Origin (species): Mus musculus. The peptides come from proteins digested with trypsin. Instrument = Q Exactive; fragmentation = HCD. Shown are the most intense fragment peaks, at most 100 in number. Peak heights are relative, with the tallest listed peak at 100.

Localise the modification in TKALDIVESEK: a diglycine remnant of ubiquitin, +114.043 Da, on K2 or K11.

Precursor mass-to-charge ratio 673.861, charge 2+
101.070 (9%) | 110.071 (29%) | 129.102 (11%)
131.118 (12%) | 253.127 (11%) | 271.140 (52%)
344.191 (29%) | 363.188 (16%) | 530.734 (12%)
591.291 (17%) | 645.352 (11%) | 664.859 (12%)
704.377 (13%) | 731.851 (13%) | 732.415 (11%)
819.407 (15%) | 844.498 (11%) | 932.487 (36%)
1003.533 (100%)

A modification at K2 accounts for b2 at 344.191, y8 at 932.487 and y9 at 1003.533, whereas one at K11 does not. Result: site K2, TK[GG]ALDIVESEK.

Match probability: 99%
Fragment ions: 1003.533 (y9); 932.487 (y8); 344.191 (b2); 591.291 (y5); 363.188 (y3); 819.407 (y7); 704.377 (y6); 664.859 (precursor-H2O^2+); 129.102 (y1-H2O)